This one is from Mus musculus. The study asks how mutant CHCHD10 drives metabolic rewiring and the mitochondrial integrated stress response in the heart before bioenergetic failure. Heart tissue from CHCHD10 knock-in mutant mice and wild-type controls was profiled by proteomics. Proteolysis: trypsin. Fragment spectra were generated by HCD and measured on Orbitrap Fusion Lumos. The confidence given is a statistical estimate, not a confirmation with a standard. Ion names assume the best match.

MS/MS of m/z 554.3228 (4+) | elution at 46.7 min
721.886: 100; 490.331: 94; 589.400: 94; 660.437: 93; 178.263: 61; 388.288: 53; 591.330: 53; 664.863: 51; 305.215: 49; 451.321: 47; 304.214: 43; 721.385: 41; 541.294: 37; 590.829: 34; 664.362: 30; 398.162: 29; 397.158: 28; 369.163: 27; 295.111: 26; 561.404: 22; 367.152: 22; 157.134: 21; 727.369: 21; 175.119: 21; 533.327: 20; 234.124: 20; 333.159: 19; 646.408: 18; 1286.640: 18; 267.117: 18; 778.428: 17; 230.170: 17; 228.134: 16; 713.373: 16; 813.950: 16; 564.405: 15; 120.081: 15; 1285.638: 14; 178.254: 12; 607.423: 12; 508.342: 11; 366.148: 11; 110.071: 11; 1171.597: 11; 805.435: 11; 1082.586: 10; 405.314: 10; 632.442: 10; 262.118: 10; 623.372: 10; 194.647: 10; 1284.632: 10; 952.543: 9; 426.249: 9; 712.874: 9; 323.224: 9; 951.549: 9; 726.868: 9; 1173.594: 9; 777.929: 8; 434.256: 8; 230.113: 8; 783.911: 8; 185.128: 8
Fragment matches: 120.081 = immonium F, 175.119 = y1, 228.134 = GVA internal, 304.214 = y2^2+, 305.215 = whole tag, 405.314 = a1, 426.249 = y4^2+, 490.331 = b2, 541.294 = y6^2+, 561.404 = a3, 589.400 = b3, 590.829 = y7^2+, 607.423 = y2, 632.442 = a4, 660.437 = b4, 664.362 = y8^2+, 712.874 = y9-17^2+, 713.373 = y9-17^2+ iso1, 721.385 = y9^2+, 777.929 = y10^2+
Likeliest peptide: K(tmtpro)GVAINFVTEEDK(tmtpro)R
Match confidence: 98%
Chemical formula: C86[13C]14H166N22[15N]4O29
Theoretical neutral mass: 2213.2665 Da
Precursor error: -2.0 ppm
Backbone bonds with an ion: 10 of 13
Taxon: Mus musculus
Order not shown by the fragments: K1-G2, T9-E10, E11-D12